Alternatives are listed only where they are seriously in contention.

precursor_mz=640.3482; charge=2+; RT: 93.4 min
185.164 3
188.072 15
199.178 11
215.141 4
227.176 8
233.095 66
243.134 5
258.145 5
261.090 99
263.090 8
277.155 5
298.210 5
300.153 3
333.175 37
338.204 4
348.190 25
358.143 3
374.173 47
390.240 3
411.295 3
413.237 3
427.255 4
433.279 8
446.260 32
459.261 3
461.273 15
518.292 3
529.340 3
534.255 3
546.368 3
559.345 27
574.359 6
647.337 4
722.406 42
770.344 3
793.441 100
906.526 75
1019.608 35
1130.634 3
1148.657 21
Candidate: MELLAYLLGEK, very strong
Chemical formula: C59H98N12O17S
Monoisotopic mass: 1278.6894 Da
Bond coverage: 8 of 10
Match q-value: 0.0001
Species: Rattus norvegicus
Neutral mass: 1278.682 Da
Fragment ions:
185.164 3 ?
188.072 15 ?
199.178 11 int. LL-CO
215.141 4 ?
227.176 8 int. LL
233.095 66 a2
243.134 5 int. EL
258.145 5 y2-H2O
261.090 99 b2
263.090 8 ?
277.155 5 int. YL
298.210 5 int. LLA
300.153 3 int. LGE
333.175 37 y3
338.204 4 ?
348.190 25 int. LAY
358.143 3 ?
374.173 47 b3
390.240 3 int. YLL
411.295 3 ?
413.237 3 int. LLGE
427.255 4 int. ELLA
433.279 8 ?
446.260 32 y4
459.261 3 ?
461.273 15 int. LLAY
518.292 3 ?
529.340 3 ?
534.255 3 ?
546.368 3 ?
559.345 27 y5
574.359 6 ?
647.337 4 ?
722.406 42 y6
770.344 3 ?
793.441 100 y7
906.526 75 y8
1019.608 35 y9
1130.634 3 y10-H2O
1148.657 21 y10

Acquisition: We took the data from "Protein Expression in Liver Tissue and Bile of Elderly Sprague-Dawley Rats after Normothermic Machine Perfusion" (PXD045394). Species of origin: Rattus norvegicus. The study asks how donor age affects liver graft quality during normothermic ex vivo machine perfusion. Livers from 3- and 12-month-old rats were either perfused for 6 hours at 37 °C or kept in static cold storage as reference (6 per group). Liver tissue and bile after perfusion were analysed by label-free proteomics. Sample conditions: strain: Sprague-Dawley; material: liver tissue. The protease used was trypsin. The peptides were measured on impact II.